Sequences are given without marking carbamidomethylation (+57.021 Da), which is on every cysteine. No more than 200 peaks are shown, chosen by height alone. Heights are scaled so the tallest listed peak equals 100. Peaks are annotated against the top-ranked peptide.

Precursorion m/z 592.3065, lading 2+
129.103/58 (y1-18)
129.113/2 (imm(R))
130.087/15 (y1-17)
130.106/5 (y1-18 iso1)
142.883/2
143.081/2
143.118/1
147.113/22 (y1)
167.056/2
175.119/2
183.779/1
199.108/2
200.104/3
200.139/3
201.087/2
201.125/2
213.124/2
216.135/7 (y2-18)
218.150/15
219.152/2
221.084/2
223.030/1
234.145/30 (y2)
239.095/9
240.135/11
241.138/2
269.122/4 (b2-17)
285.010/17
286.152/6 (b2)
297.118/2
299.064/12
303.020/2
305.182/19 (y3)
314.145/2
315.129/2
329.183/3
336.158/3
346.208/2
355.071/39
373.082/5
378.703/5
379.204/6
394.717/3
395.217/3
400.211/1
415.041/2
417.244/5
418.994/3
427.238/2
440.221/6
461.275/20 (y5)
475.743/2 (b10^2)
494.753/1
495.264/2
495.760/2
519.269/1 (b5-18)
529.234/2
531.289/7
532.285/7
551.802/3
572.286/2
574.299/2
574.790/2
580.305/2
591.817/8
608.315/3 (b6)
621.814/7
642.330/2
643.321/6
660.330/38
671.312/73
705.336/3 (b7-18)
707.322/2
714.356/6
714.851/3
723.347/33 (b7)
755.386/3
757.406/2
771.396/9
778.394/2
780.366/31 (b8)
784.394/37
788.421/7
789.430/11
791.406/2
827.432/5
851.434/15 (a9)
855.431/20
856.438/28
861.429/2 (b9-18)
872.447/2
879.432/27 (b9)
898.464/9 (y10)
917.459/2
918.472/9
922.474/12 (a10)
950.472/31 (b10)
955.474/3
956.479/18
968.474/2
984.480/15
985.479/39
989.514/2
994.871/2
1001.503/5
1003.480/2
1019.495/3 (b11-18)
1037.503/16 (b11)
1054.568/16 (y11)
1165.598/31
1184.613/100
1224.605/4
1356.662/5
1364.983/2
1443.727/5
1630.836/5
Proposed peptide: ERGPPADGVASK
Match confidence: confident
Error: -0.7 ppm | Cleavages seen: 8 of 11 | From protein: RRM domain-containing protein (BJF96_g2511, A0A2J8FCL4) | Order not shown by the fragments: G3-A6

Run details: The sample material stems from Verticillium dahliae JR2. Sample details: strain: JR2; material: mycelium; medium: potato dextrose medium; time: 72 h growth; extract: GFP-Trap affinity pull-down. The proteins had been digested by trypsin. The data come from Q Exactive HF. The peak lists were processed by MaxQuant, which moves fragments of known charge to their 1+ m/z.